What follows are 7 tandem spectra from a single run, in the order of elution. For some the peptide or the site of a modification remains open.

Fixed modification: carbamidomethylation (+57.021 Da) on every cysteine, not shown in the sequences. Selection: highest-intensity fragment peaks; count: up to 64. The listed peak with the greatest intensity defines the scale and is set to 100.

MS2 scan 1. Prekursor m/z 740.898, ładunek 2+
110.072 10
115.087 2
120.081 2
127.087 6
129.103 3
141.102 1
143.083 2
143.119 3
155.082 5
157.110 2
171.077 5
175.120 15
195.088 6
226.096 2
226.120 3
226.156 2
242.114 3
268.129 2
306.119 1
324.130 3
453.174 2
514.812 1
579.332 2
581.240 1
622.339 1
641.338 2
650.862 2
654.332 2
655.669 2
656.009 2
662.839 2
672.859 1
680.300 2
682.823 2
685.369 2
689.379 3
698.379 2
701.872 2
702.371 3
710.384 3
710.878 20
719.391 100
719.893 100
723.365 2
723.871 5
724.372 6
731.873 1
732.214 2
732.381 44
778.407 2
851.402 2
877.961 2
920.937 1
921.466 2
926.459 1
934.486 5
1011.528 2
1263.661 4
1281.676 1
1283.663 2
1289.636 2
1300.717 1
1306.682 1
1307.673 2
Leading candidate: HGEEQVK(+43.01)IWRR (confidence 0.60) or something unlisted (confidence 0.40)
Peak assignments: 175.120 (y1) | 514.812 (y7 2+) | 579.332 (y8 2+) | 195.088 (b2) | 324.130 (b3) | 453.174 (b4) | 581.240 (b5) | 680.300 (b6) | 851.402 (b7) | 1306.682 (b10) | 157.110 (y1-H2O) | 306.119 (b3-H2O) | 1289.636 (b10-NH3) | 732.381 (precursor-NH3 2+) | 110.072 (imm(H))

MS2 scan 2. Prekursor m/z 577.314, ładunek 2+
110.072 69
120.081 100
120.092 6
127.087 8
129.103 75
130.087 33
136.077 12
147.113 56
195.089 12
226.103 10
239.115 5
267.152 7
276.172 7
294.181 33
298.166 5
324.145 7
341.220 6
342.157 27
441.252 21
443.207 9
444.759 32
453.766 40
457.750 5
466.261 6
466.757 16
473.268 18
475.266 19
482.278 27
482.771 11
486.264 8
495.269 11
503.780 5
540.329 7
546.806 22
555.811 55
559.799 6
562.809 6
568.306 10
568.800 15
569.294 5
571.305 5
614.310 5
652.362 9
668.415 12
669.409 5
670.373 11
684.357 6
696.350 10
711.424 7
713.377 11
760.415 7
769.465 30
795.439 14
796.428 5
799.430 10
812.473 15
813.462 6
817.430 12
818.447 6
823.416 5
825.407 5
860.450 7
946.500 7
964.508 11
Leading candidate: FGHTK(+43.01)VFFK (confidence 0.90)
Theoretical neutral mass: 1152.6080 Da | Bond coverage: 8 of 8
Peak assignments: 147.113 (y1) | 294.181 (y2) | 441.252 (y3) | 711.424 (y5) | 812.473 (y6) | 475.266 (y7 2+) | 503.780 (y8 2+) | 342.157 (b3) | 443.207 (b4) | 614.310 (b5) | 713.377 (b6) | 860.450 (b7) | 129.103 (y1-H2O) | 130.087 (y1-NH3) | 276.172 (y2-H2O) | 795.439 (y6-NH3) | 466.261 (y7-H2O 2+) | 466.757 (y7-NH3 2+) | 495.269 (y8-NH3 2+) | 324.145 (b3-H2O) | 696.350 (b6-NH3) | 568.306 (precursor-H2O 2+) | 568.800 (precursor-NH3 2+) | 195.089 (int. GH) | 239.115 (int. HT) | 110.072 (imm(H)) | 120.081 (imm(F))

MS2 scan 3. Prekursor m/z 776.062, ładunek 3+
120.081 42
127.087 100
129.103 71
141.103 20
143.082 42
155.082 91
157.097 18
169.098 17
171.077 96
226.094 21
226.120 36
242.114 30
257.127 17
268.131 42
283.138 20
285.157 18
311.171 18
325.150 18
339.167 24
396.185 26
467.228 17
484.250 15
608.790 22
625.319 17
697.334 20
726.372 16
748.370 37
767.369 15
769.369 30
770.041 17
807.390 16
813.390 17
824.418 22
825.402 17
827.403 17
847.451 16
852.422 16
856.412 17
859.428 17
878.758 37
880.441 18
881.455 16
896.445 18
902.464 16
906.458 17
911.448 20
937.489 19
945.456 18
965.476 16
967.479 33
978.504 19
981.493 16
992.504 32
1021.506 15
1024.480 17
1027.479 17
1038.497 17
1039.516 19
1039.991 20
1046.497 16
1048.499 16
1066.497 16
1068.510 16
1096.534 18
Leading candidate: GPAGPQGPAGAPGPKGNSGEPGAPGNK picked at isotope +2 (confidence 0.45) or something unlisted (confidence 0.55)
Peak assignments: 769.369 (y8) | 1027.479 (y11) | 880.441 (y20 2+) | 1021.506 (y23 2+) | 155.082 (b2) | 226.120 (b3) | 283.138 (b4) | 129.103 (y1-H2O) | 1066.497 (y12-H2O) | 911.448 (b22-NH3 2+) | 127.087 (a2) | 484.250 (int. PKGNS)

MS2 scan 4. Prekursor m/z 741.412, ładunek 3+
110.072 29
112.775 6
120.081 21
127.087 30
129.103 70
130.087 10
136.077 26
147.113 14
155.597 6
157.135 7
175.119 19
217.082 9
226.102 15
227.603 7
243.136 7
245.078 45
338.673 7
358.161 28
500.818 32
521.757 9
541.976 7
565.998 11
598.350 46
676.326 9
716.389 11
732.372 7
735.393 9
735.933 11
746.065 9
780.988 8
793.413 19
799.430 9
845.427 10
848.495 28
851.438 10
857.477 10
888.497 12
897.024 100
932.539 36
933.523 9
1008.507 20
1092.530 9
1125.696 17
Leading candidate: DEIAPPQLELDIRDKLTVR picked at isotope +1 (confidence 0.90)
Theoretical neutral mass: 2220.2114 Da | Bond coverage: 7 of 18
Peak assignments: 175.119 (y1) | 500.818 (y8 2+) | 735.933 (y12 2+) | 848.495 (y14 2+) | 897.024 (y15 2+) | 932.539 (y16 2+) | 245.078 (b2) | 358.161 (b3) | 217.082 (a2) | 243.136 (int. EI)

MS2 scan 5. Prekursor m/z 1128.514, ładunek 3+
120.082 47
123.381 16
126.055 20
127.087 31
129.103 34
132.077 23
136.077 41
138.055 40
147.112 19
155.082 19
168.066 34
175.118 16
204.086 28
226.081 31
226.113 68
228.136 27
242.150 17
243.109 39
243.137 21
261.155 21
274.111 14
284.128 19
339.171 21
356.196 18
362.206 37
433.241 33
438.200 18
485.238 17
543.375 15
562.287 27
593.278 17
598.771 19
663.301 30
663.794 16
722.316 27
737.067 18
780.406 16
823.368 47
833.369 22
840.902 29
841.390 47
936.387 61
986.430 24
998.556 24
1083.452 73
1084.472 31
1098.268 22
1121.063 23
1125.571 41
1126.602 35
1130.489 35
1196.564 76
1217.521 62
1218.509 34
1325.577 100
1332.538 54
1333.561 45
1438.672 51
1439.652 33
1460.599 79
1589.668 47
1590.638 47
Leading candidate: YSFHDNTAFLEINQLEGADSGSYTCEATNK picked at isotope +1 (confidence 0.85) or something unlisted (confidence 0.15)
Theoretical neutral mass: 3381.4732 Da | Bond coverage: 19 of 29
Peak assignments: 147.112 (y1) | 261.155 (y2) | 362.206 (y3) | 433.241 (y4) | 562.287 (y5) | 722.316 (y6) | 823.368 (y7) | 986.430 (y8) | 1130.489 (y10) | 1217.521 (y11) | 1332.538 (y12) | 1460.599 (y14) | 1589.668 (y15) | 936.387 (b8) | 1083.452 (b9) | 598.771 (b10 2+) | 1325.577 (b11) | 663.301 (b11 2+) | 1438.672 (b12) | 840.902 (b14 2+) | 129.103 (y1-H2O) | 228.136 (int. IN) | 242.150 (int. QL) | 243.109 (int. NQ) | 243.137 (int. LE) | 356.196 (int. INQ) | 485.238 (int. EINQ) | 120.082 (imm(F)) | 136.077 (imm(Y))

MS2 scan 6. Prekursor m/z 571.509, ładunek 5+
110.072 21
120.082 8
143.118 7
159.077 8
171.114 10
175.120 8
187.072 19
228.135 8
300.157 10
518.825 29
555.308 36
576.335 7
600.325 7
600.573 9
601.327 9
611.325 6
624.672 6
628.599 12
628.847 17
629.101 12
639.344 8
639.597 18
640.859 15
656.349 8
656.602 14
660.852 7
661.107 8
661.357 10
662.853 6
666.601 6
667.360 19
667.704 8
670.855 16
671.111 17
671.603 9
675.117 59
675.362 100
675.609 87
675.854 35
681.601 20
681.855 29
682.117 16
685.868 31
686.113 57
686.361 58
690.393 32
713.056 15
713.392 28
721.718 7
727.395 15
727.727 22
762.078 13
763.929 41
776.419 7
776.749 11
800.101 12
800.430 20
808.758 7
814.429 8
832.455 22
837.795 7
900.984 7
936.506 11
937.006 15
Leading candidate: IGELNFHK(+43.01)AHHFVEDVARHLTLAR (confidence 0.80) or something unlisted (confidence 0.20)
Peak assignments: 175.120 (y1) | 518.825 (y9 2+) | 576.335 (y10 2+) | 640.859 (y11 2+) | 690.393 (y12 2+) | 763.929 (y13 2+) | 832.455 (y14 2+) | 555.308 (y14 3+) | 900.984 (y15 2+) | 936.506 (y16 2+) | 624.672 (y16 3+) | 727.395 (y18 3+) | 776.419 (y19 3+) | 814.429 (y20 3+) | 171.114 (b2) | 300.157 (b3) | 656.349 (b6-H2O) | 143.118 (a2) | 110.072 (imm(H)) | 120.082 (imm(F)) | 727.727 (y18 3+ isotope) | 776.749 (y19 3+ isotope) | 937.006 (y16 2+ isotope)

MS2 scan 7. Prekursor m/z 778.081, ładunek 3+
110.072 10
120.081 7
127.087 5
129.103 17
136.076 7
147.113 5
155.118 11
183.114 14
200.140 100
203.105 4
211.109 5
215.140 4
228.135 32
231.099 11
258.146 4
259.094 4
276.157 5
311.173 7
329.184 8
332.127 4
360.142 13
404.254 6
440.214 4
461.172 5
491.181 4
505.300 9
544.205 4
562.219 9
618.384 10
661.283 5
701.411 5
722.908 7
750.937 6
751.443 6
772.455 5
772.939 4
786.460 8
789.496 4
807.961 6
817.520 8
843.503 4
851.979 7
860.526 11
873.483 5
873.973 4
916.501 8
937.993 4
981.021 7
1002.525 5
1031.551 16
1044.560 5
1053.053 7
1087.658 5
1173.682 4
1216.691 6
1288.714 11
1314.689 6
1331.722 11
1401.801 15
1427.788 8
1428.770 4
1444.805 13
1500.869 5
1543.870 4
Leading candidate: NLTEEMAVLDENIAK(+43.01)LTKEK (confidence 0.90)
Theoretical neutral mass: 2331.1992 Da | Bond coverage: 16 of 19
Peak assignments: 147.113 (y1) | 276.157 (y2) | 404.254 (y3) | 505.300 (y4) | 618.384 (y5) | 789.496 (y6) | 860.526 (y7) | 1087.658 (y9) | 1216.691 (y10) | 1331.722 (y11) | 1444.805 (y12) | 722.908 (y12 2+) | 1543.870 (y13) | 807.961 (y14 2+) | 873.483 (y15 2+) | 1002.525 (y17 2+) | 1053.053 (y18 2+) | 228.135 (b2) | 329.184 (b3) | 129.103 (y1-H2O) | 258.146 (y2-H2O) | 772.455 (y6-NH3) | 843.503 (y7-NH3) | 1314.689 (y11-NH3) | 1427.788 (y12-NH3) | 211.109 (b2-NH3) | 311.173 (b3-H2O) | 440.214 (b4-H2O) | 200.140 (a2) | 203.105 (int. TE-CO) | 215.140 (int. LT) | 231.099 (int. TE) | 259.094 (int. EE) | 332.127 (int. EMA) | 360.142 (int. TEE) | 461.172 (int. EEMA) | 491.181 (int. TEEM)

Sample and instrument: Species in the dataset: Anolis carolinensis and Pogona vitticeps. Sample conditions: material: back skin. Proteolysis was carried out with trypsin. Mass spectrometer Orbitrap Exploris 480, fragmentation HCD.